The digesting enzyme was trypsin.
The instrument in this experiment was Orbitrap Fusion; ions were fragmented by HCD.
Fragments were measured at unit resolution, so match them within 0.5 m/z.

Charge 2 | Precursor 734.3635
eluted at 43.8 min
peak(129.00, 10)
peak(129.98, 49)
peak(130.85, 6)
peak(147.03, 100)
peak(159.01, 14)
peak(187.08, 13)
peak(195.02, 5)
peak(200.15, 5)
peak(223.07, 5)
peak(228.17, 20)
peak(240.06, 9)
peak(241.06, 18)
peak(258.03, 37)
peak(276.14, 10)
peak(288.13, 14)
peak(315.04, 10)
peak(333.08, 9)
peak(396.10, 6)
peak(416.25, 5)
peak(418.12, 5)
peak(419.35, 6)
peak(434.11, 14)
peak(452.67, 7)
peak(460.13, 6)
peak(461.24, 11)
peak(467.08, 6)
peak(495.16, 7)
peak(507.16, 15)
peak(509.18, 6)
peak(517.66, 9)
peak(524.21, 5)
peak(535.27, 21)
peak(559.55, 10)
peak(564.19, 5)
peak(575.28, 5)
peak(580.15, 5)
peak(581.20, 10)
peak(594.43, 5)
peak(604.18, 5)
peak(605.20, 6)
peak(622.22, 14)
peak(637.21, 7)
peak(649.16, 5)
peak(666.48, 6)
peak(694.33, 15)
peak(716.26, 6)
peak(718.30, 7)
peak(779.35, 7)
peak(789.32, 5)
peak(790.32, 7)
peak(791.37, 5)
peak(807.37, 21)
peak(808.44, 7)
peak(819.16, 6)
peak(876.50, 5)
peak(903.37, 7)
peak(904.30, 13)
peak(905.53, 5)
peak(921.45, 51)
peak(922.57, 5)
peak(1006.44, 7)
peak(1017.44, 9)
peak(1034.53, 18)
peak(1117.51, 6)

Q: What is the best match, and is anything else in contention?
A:
  LNIGHSNANITGEQ, high

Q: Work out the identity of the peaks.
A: 147.03 (y1) | 276.14 (y2) | 333.08 (y3) | 434.11 (y4) | 564.19 (y11^2) | 228.17 (b2) | 535.27 (b5) | 622.22 (b6) | 807.37 (b8) | 921.45 (b9) | 461.24 (b9^2) | 1034.53 (b10) | 129.00 (y1-H2O) | 258.03 (y2-H2O) | 315.04 (y3-H2O) | 605.20 (b6-NH3) | 718.30 (b7-H2O) | 789.32 (b8-H2O) | 790.32 (b8-NH3) | 903.37 (b9-H2O) | 904.30 (b9-NH3) | 1017.44 (b10-NH3) | 1117.51 (b11-H2O) | 200.15 (a2) | 594.43 (a6) | 779.35 (a8) | 129.98 (y1-NH3 or y2-NH3^2) | 808.44 (b8 iso1) | 922.57 (b9 iso1)